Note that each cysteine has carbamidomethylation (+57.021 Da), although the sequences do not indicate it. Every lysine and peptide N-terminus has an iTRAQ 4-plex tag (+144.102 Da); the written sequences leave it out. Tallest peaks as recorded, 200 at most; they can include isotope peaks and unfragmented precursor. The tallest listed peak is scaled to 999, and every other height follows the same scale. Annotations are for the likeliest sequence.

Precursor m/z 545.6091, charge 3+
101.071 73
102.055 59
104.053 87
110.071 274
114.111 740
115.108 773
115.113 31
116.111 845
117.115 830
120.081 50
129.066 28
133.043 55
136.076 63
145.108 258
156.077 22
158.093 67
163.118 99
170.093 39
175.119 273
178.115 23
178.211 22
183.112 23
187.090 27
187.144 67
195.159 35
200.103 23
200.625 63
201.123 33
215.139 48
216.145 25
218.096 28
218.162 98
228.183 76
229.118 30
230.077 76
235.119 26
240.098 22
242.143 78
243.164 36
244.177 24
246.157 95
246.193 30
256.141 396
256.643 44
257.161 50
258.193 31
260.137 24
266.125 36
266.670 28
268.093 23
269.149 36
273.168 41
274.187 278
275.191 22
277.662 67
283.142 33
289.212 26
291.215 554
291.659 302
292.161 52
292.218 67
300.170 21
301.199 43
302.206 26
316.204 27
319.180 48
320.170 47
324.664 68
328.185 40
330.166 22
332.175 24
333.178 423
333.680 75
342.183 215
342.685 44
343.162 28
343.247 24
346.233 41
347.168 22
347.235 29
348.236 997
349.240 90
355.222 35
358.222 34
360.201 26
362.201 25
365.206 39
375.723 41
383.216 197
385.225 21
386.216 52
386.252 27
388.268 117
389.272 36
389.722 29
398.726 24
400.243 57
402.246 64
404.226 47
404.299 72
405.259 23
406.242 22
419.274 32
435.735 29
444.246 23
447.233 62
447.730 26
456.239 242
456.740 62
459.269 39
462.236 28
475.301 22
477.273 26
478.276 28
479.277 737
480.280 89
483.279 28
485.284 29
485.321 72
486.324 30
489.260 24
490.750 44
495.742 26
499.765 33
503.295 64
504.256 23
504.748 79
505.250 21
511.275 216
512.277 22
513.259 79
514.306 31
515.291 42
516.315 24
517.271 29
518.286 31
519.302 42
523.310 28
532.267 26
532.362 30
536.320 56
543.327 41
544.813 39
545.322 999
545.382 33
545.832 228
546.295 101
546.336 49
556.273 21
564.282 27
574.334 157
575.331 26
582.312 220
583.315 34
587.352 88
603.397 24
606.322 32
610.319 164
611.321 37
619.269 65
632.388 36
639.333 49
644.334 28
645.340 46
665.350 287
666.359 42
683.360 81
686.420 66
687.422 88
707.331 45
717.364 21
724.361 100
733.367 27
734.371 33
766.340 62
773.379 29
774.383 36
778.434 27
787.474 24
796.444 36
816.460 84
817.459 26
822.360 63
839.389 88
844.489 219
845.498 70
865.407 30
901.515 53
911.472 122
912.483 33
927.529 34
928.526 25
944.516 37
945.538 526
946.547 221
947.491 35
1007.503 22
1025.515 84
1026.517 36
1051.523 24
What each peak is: 291.215 -> y1 +K | 348.236 -> y2 +G | 479.277 -> y3 +M | 610.319 -> y4 +M | 724.361 -> y5 +N | 839.389 -> y6 +D | 246.157 -> b1 +T | 383.216 -> b2 +H | 511.275 -> b3 +Q | 256.141 -> b3^2 | 582.312 -> b4 +A | 291.659 -> b4^2 | 683.360 -> b5 +T | 342.183 -> b5^2 | 796.444 -> b6 +L | 398.726 -> b6^2 | 911.472 -> b7 +D | 456.239 -> b7^2 | 1025.515 -> b8 +N | 513.259 -> b8^2 | 274.187 -> y1-NH3 | 707.331 -> y5-NH3 | 822.360 -> y6-NH3 | 365.206 -> b2-H2O | 665.350 -> b5-H2O | 333.178 -> b5-H2O^2 | 778.434 -> b6-H2O | 389.722 -> b6-H2O^2 | 447.233 -> b7-H2O^2 | 1007.503 -> b8-H2O | 504.256 -> b8-H2O^2 | 504.748 -> b8-NH3^2 | 218.162 -> a1 | 355.222 -> a2 | 483.279 -> a3 | 187.144 -> internal TL-CO | 200.103 -> internal QA | 201.123 -> internal LD-CO | 215.139 -> internal TL | 229.118 -> internal LD | 230.077 -> internal DN | 266.125 -> internal HQ | 330.166 -> internal TLD | 343.162 -> internal LDN | 101.071 -> imm. Q | 104.053 -> imm. M | 110.071 -> imm. H | 145.108 -> cleaved tag | 114.111 -> reporter ion | 115.108 -> reporter ion | 115.113 -> reporter ion | 116.111 -> reporter ion | 117.115 -> reporter ion | 256.643 -> b3^2 M+1 | 275.191 -> y1-NH3 M+1 | 292.161 -> b4^2 M+1 | 292.218 -> y1 M+1 | 333.680 -> b5-H2O^2 M+1 | 342.685 -> b5^2 M+1 | 349.240 -> y2 M+1 | 456.740 -> b7^2 M+1 | 480.280 -> y3 M+1 | 505.250 -> b8-NH3^2 M+1 | 512.277 -> b3 M+1 | 583.315 -> b4 M+1 | 611.321 -> y4 M+1 | 666.359 -> b5-H2O M+1 | 912.483 -> b7 M+1 | 1026.517 -> b8 M+1
Peptide call: THQATLDNMMGK (strong)
PTMs: only the fixed ones | Molecular formula: C62[13C]6H115N19[15N]2O21S2 | Theoretical neutral mass: 1633.8160 Da | Mass error: -6.4 ppm | Intensity explained: 60% | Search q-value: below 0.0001 | Taxon: Mus musculus | Observed mass: 1633.805 Da

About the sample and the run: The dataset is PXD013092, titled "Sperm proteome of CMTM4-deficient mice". Taxonomy: Mus musculus. Experimental condition: material: sperm; itraq mix: Cmtm4 knockout and wild type. Peptides were generated by digestion with trypsin. Data acquired on Q Exactive.